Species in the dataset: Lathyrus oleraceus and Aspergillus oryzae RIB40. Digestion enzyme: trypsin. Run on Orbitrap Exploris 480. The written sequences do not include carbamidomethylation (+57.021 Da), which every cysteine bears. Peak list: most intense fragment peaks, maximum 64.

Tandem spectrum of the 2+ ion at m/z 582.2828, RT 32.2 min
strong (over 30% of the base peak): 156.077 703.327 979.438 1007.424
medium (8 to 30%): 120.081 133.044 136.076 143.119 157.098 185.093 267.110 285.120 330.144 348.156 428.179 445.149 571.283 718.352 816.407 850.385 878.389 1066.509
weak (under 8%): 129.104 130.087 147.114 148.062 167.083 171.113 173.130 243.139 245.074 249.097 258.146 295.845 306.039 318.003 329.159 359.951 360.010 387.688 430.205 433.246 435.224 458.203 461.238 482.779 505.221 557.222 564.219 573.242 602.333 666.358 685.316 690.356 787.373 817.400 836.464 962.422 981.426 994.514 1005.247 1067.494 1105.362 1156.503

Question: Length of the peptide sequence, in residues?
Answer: 10 amino acid residues.

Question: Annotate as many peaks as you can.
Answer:
mz,ion
129.104,y1-H2O
130.087,y1-NH3
136.076,immonium Y
147.114,y1
157.098,a2
167.083,b2-H2O
185.093,b2
258.146,y2-H2O
330.144,b3-H2O
348.156,b3
428.179,int(PTND)
433.246,a4
461.238,b4
505.221,y4
557.222,int(PTNDE)
685.316,y6-H2O
703.327,y6
816.407,y7
1066.509,y9

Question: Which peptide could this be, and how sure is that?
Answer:
1. PSYLPTNDEK [firm, 99%]